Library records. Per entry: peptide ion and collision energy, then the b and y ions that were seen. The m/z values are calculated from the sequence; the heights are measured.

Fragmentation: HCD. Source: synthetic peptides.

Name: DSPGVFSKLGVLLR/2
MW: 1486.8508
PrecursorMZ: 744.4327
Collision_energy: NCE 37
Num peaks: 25
175.119 22 y1
203.066 4 b2
288.203 5 y2
357.140 26 b4
399.782 3 y7++
401.287 10 y3
443.298 2 y8++
456.209 7 b5
500.355 5 y4
516.832 10 y9++
557.377 45 y5
566.366 5 y10++
594.877 7 y11++
603.277 2 b6
643.403 55 y12++
670.461 49 y6
686.919 8 y13++
690.309 1 b7
798.556 26 y7
885.588 69 y8
931.488 2 b9
1032.656 100 y9
1131.725 9 y10
1188.746 24 y11
1285.799 10 y12

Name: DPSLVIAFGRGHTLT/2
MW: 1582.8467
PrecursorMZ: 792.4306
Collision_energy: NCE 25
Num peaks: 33
120.066 1 y1
213.087 5 b2
233.150 2 y2
300.119 21 b3
334.197 5 y3
413.203 44 b4
471.256 4 y4
480.257 1 y9++
512.271 92 b5
528.278 9 y5
536.799 4 y10++
586.333 7 y11++
625.356 37 b6
625.836 31 b12++
642.875 8 y12++
676.359 80 b13++
684.379 6 y6
686.391 11 y13++
696.393 26 b7
732.902 81 b14++
734.917 100 y14++
741.400 32 y7
843.461 9 b8
888.469 30 y8
900.483 2 b9
959.506 43 y9
1056.584 6 b10
1072.590 49 y10
1113.605 3 b11
1171.658 25 y11
1250.664 5 b12
1284.742 2 y12
1371.774 2 y13

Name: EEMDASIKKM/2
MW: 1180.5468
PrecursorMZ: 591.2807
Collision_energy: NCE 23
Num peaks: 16
150.058 22 y1
259.092 64 b2
278.153 48 y2
339.204 11 y6++
396.718 14 y7++
406.248 18 y3
462.238 58 y8++
516.755 61 b9++
519.332 14 y4
526.759 35 y9++
606.364 36 y5
663.229 10 b6
677.401 64 y6
792.428 67 y7
923.469 100 y8
1032.503 15 b9

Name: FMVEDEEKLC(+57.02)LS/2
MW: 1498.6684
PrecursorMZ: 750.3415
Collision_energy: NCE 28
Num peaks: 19
106.050 1 y1
219.134 11 y2
279.116 100 b2
378.185 17 b3
379.165 6 y3
492.249 2 y4
507.227 5 b4
611.287 3 y10++
620.344 17 y5
622.254 3 b5
749.386 12 y6
878.429 11 y7
880.339 5 b7
993.456 23 y8
1008.434 3 b8
1121.518 7 b9
1122.498 30 y9
1221.567 28 y10
1281.549 9 b10

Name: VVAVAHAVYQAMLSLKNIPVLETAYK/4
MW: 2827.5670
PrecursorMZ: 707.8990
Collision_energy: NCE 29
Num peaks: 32
147.113 20 y1
199.144 19 b2
270.181 10 b3
310.176 30 y2
362.697 8 y6++
381.213 19 y3
460.758 77 y8++
482.261 19 y4
517.300 5 y9++
519.790 5 b10++
555.309 7 b11++
599.334 7 b17+++
611.304 24 y5
638.369 9 y11++
648.383 6 b7
720.887 5 b14++
724.388 66 y6
738.427 31 y13++
777.429 14 b15++
794.969 25 y14++
823.456 26 y7
841.477 11 b16++
860.489 33 y15++
877.484 28 y24+++
896.008 19 y16++
898.498 21 b17++
910.507 8 y25+++
910.515 8 b9
920.509 100 y8
955.040 12 b18++
1033.593 20 y9
1147.636 13 y10

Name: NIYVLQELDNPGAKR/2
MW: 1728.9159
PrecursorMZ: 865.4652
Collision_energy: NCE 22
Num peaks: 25
175.119 14 y1
228.134 17 b2
303.214 3 y2
391.198 32 b3
431.272 3 y4
490.266 44 b4
528.325 31 y5
603.350 22 b5
620.836 9 y11++
642.368 100 y6
670.370 14 y12++
731.409 10 b6
751.902 63 y13++
757.395 23 y7
808.444 5 y14++
860.451 24 b7
870.479 29 y8
973.535 13 b8
999.522 34 y9
1088.562 53 b9
1127.580 36 y10
1202.605 9 b10
1240.664 41 y11
1339.733 11 y12
1502.796 3 y13

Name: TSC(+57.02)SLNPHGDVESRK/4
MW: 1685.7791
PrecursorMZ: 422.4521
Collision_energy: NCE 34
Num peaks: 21
147.113 28 y1
189.087 35 b2
195.627 5 y3++
309.682 8 y5++
342.177 6 y9+++
380.191 3 y10+++
390.246 33 y3
395.706 5 y7++
464.236 100 y8++
500.240 3 y13+++
512.762 70 y9++
569.784 19 y10++
618.357 20 y5
626.326 8 y11++
649.278 3 b12++
669.842 25 y12++
733.384 9 y6
790.405 68 y7
927.464 11 y8
1024.517 19 y9
1138.560 3 y10

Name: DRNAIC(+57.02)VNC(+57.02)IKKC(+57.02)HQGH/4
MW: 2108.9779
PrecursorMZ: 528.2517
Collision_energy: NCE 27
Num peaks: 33
156.077 27 y1
213.098 6 y2
229.111 2 b4++
285.653 5 b5++
319.627 4 y5++
341.157 6 y3
365.669 22 b6++
386.178 10 b3
389.855 3 y9+++
415.203 2 b7++
427.869 9 y10+++
447.722 8 y7++
457.215 98 b4
460.892 10 y11+++
472.224 3 b8++
478.216 4 y4
504.264 15 y8++
514.236 31 y12+++
551.931 5 y13+++
552.240 3 b9++
570.299 61 b5
584.279 32 y9++
590.617 3 b14+++
638.246 3 y5
641.301 92 y10++
652.310 7 b16+++
690.835 61 y11++
730.330 20 b6
766.341 5 y6
770.850 100 y12++
829.398 6 b7
894.436 4 y7
943.441 3 b8

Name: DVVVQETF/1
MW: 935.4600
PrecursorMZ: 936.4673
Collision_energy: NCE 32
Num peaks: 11
166.086 10 y1
215.103 75 b2
267.134 12 y2
314.171 100 b3
396.177 2 y3
413.239 18 b4
524.235 3 y4
541.298 2 b5
623.304 1 y5
670.341 5 b6
771.388 1 b7

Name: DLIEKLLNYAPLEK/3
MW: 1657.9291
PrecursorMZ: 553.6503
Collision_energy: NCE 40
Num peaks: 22
147.113 13 y1
229.118 29 b2
243.650 6 y4++
276.155 24 y2
279.168 1 y5++
342.202 5 b3
389.239 10 y3
471.245 3 b4
486.292 100 y4
557.329 25 y5
594.853 11 y10++
599.340 2 b5
659.374 4 y11++
712.424 7 b6
715.916 2 y12++
720.393 13 y6
825.508 2 b7
834.436 16 y7
939.551 2 b8
947.520 17 y8
1060.604 11 y9
1188.699 2 y10

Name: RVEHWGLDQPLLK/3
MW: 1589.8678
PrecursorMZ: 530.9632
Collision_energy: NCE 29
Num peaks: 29
147.113 25 y1
187.144 1 y3++
260.197 16 y2
261.643 10 b4++
354.682 21 b5++
373.281 2 y3
383.193 31 b6++
385.219 10 b3
413.755 1 y7++
439.735 11 b7++
470.334 14 y4
497.249 24 b8++
522.278 100 b4
535.306 15 y9++
561.278 59 b9++
598.392 8 y5
603.835 1 y10++
609.804 16 b10++
666.346 18 b11++
708.358 1 b5
713.419 13 y6
722.888 4 b12++
765.379 3 b6
826.503 8 y7
878.463 1 b7
883.525 30 y8
993.490 2 b8
1069.604 4 y9
1121.549 3 b9